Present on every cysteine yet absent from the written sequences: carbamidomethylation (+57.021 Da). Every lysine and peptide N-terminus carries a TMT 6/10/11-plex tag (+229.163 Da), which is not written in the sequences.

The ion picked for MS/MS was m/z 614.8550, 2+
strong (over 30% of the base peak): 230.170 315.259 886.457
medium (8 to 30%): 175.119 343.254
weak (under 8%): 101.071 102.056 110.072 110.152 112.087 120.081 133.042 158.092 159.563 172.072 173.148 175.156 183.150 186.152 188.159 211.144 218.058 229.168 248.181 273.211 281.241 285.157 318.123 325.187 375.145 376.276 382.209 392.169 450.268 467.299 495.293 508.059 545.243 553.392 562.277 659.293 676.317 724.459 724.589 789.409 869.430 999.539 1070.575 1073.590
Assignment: IPLNGLGCR 0.99
PTMs: only the fixed ones | Precursor error: -0.5 ppm | Matched intensity: 85% | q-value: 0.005 | Taxon: Homo sapiens | Measured neutral mass: 1227.695 Da | Order not shown by the fragments: G7-C8
Peak assignments:
| m/z | ion |
|---|---|
| 175.119 | y1 |
| 392.169 | y3 |
| 562.277 | y5 |
| 676.317 | y6 |
| 789.409 | y7 |
| 886.457 | y8 |
| 343.254 | b1 |
| 553.392 | b3 |
| 724.459 | b5 |
| 158.092 | y1-NH3 |
| 318.123 | y2-NH3 |
| 375.145 | y3-NH3 |
| 659.293 | y6-NH3 |
| 869.430 | y8-NH3 |
| 315.259 | a1 |
| 172.072 | internal NG |
| 183.150 | internal PL-CO |
| 211.144 | internal PL |
| 218.058 | internal GC |
| 285.157 | internal LNG |
| 325.187 | internal PLN |
| 382.209 | internal PLNG |
| 495.293 | internal PLNGL |
| 112.087 | immonium R-NH3 |
| 133.042 | immonium C(cam) |
| 230.170 | cleaved tag |

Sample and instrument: Organism of origin: Homo sapiens. Sample details: material: lysate mix of HEK293, K-562, HepG2 cells and placenta; method: kinobeads pull-down, TMT labelled. The sample was digested using trypsin.